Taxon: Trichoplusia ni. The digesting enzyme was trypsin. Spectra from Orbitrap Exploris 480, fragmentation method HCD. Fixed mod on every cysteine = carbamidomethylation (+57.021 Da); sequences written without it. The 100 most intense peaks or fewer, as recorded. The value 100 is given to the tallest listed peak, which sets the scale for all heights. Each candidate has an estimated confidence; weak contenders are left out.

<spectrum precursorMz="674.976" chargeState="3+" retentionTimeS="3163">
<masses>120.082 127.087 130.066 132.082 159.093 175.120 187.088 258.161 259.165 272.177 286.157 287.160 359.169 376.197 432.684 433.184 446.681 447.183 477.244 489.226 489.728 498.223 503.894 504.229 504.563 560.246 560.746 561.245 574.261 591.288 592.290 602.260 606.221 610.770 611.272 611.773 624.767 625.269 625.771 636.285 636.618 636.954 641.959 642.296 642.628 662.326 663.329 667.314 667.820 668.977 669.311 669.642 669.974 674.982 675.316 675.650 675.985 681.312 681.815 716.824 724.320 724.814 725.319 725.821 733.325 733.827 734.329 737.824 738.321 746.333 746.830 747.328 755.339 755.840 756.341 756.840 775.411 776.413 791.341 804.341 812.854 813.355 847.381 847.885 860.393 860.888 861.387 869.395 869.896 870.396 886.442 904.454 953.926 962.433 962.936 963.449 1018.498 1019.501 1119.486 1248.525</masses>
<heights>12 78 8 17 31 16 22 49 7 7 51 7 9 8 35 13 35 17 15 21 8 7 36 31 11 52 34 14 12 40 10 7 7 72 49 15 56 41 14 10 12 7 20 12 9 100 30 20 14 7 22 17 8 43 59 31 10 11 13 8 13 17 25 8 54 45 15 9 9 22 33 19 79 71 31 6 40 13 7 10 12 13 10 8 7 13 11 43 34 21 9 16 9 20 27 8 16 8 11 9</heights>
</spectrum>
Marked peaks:
imm. W	159.093
y1	175.120
a2	258.161
a2 13C	259.165
b2	286.157
b2 13C	287.160
y3-NH3	359.169
y3	376.197
y4	477.244
y5-NH3	574.261
y5	591.288
y5 13C	592.290
internal PNE[+37.9469]IN	606.221
y16+++	641.959
y16+++ 13C	642.296
y16+++ 13C2	642.628
y6	662.326
y6 13C	663.329
p-H2O+++	668.977
p-NH3+++	669.311
p-NH3+++ 13C	669.642
p-NH3+++ 13C2	669.974
p+++	674.982
p+++ 13C	675.316
p+++ 13C2	675.650
p+++ 13C3	675.985
y13-H2O++	746.333
y13-NH3++	746.830
y13-NH3++ 13C	747.328
y13++	755.339
y13++ 13C	755.840
y13++ 13C2	756.341
y13++ 13C3	756.840
y7	775.411
y7 13C	776.413
y14-NH3++	804.341
y14++	812.854
y14++ 13C	813.355
y15-H2O++	860.393
y15-NH3++	860.888
y15-NH3++ 13C	861.387
y15++	869.395
y15++ 13C	869.896
y15++ 13C2	870.396
y8-H2O	886.442
y8	904.454
y16-NH3++	953.926
y16++	962.433
y16++ 13C	962.936
y9	1018.498
y9 13C	1019.501
b9	1119.486
b10	1248.525
Peptide candidates:
#1 VWLDPNEINEIANTNSR with a calcium ion in place of two protons (+37.947 Da); the site is not settled, 0.90
From protein: Ribosomal protein L19 (LOC113496638, A0A7E5VTX2); Location: 22-38; Protein's organism: Trichoplusia ni